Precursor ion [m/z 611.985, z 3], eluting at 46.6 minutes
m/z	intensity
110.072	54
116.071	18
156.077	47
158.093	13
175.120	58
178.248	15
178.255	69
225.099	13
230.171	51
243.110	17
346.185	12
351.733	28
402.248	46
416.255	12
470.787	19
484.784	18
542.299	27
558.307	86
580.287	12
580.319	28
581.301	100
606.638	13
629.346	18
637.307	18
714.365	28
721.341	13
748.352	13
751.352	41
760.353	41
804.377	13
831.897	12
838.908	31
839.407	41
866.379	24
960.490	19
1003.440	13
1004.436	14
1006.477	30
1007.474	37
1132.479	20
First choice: [TMT6plex]-K[TMT6plex]DEHN[Deamidated]NSGFGGGR (near certain)
Chemical formula: C71[13C]8H122N22[15N]2O26
Calculated mass: 1832.9171 Da
Intensity explained: 34%
From protein: TPM domain-containing protein (Dhaf_3077, B8G039)
Protein positions: 260-272
Taxon: Desulfitobacterium hafniense
Order not fixed by the main ion series: K1-D2, S7-F9
What each peak is:
110.072	54	imm H
116.071	18	?
156.077	47	?
158.093	13	y1-NH3
175.120	58	y1
178.248	15	?
178.255	69	?
225.099	13	?
230.171	51	whole tag
243.110	17	?
346.185	12	y4
351.733	28	b2²⁺
402.248	46	?
416.255	12	b3²⁺
470.787	19	?
484.784	18	b4²⁺
542.299	27	b5²⁺
558.307	86	?
580.287	12	?
580.319	28	?
581.301	100	?
606.638	13	?
629.346	18	?
637.307	18	y7
714.365	28	?
721.341	13	?
748.352	13	?
751.352	41	y8
760.353	41	?
804.377	13	?
831.897	12	?
838.908	31	?
839.407	41	?
866.379	24	y9
960.490	19	?
1003.440	13	y10
1004.436	14	y10 iso1
1006.477	30	?
1007.474	37	?
1132.479	20	y11

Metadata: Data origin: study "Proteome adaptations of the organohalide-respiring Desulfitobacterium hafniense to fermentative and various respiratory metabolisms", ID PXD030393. In terms of species, the sample is from Desulfitobacterium hafniense DCB-2. Sample details: strain: DCB-2; material: cells; extract: OFF-Gel peptide fraction; fraction: 05. Protease used: trypsin. Spectra were recorded on Orbitrap Fusion Lumos using HCD fragmentation.